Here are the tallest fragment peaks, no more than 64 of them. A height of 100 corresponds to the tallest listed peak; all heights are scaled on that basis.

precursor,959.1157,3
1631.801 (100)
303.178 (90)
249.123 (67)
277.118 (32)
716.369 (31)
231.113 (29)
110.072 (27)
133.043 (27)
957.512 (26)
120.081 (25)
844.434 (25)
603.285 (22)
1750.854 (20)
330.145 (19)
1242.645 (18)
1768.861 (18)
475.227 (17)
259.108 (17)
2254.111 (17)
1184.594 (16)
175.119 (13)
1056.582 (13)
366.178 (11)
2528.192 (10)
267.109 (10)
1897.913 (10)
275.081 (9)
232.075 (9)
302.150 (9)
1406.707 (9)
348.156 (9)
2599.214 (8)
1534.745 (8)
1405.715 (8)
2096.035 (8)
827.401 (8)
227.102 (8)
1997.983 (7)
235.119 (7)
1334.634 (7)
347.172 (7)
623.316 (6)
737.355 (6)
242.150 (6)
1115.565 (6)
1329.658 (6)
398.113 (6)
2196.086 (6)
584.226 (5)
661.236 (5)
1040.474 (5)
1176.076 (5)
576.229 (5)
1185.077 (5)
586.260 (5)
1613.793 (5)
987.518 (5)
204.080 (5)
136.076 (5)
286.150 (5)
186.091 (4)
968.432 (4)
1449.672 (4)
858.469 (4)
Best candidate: EFAC(+57.02)NGTVVEHPEYGEVLQLQGDQR
Reliability: almost certain, 99%
Other contenders: none
Elemental formula: C123H187N35O43S
Calculated mass: 2874.3243 Da
Precursor error: +0.3 ppm
Cleavages seen: 18 of 24
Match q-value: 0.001
Protein match: Eukaryotic translation initiation factor eIF1 (LOC118278568, A0A2H1W5E9)
Organism: Spodoptera frugiperda
Observed mass: 2874.325 Da
Order taken from the database: E1-F2, C4-N5, G6-T7, G15-E16, G22-D23
Peaks accounted for: 175.119 is y1, 303.178 is y2, 475.227 is y4, 603.285 is y5, 302.150 is y5++, 716.369 is y6, 844.434 is y7, 957.512 is y8, 1056.582 is y9, 1242.645 is y11, 1405.715 is y12, 1534.745 is y13, 1631.801 is y14, 1768.861 is y15, 1897.913 is y16, 2096.035 is y18, 2254.111 is y20, 2528.192 is y22, 2599.214 is y23, 277.118 is b2, 348.156 is b3, 286.150 is y2-NH3, 586.260 is y5-NH3, 827.401 is y7-NH3, 1613.793 is y14-H2O, 1750.854 is y15-H2O, 1176.076 is y21-NH3++, 259.108 is b2-H2O, 330.145 is b3-H2O, 661.236 is b6-H2O, 249.123 is a2, 204.080 is internal-AC(+57.02)-CO, 227.102 is internal-PE, 232.075 is internal-AC(+57.02), 235.119 is internal-HP, 242.150 is internal-LQ, 267.109 is internal-EH, 275.081 is internal-C(+57.02)N, 366.178 is internal-VEH, 576.229 is internal-PEYGE, 110.072 is Imm-H, 120.081 is Imm-F, 133.043 is Imm-C(cam), 136.076 is Imm-Y, 1406.707 is y12 13C

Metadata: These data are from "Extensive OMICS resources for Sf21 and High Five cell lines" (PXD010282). Organisms in this study: Spodoptera frugiperda and Trichoplusia ni. Conditions of this sample: strain: Sf21; material: cells; extract: tryptic peptides, high pH reversed-phase prefractionated; method: MaxQuant Andromeda peak list, HCD FTMS. The digestion used trypsin. Fragments with a clear isotope pattern were recalculated as singly charged ions.